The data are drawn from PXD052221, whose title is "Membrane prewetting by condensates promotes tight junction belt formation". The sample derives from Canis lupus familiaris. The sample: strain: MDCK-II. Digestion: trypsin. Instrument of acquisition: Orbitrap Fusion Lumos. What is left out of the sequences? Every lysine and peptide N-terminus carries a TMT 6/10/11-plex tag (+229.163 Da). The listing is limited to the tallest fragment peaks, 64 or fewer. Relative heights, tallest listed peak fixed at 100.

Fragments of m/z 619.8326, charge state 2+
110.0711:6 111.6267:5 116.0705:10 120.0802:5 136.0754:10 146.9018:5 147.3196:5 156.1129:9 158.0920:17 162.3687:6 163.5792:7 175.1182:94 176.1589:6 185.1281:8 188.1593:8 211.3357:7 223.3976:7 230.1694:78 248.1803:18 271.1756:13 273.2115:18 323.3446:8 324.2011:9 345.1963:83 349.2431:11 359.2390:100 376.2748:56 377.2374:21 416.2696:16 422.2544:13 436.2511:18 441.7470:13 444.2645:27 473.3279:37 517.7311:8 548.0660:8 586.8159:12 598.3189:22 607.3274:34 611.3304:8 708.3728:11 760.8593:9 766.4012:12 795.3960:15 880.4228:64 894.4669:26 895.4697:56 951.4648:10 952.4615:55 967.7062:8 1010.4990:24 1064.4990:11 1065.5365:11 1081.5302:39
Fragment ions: y1+ +R (175.1182) | y3+ +AL (359.2390) | y7+ (795.3960) | y8+ +V (894.4669) | b1+ +D (345.1963) | b2+ +V (444.2645) | b3+ +Y (607.3274) | b4+ +T (708.3728) | b6+ +GD (880.4228) | b7+ +A (951.4648) | y1-NH3+ (158.0920) | y2-NH3+ (271.1756) | a2+ (416.2696) | int. AL (185.1281) | Y immonium (136.0754) | intact tag (230.1694)
Sequence: DVYTGDALR (prob. 99%)
Monoisotopic mass: 1237.6506 Da | Precursor error: +0.1 ppm | Cleavages seen: 7 of 8 | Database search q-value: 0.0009 | Protein: Proteasome subunit beta (PSMB1, A0A8C0N5D2) | Protein positions: 214-222 | Order not fixed by the main ion series: G5-D6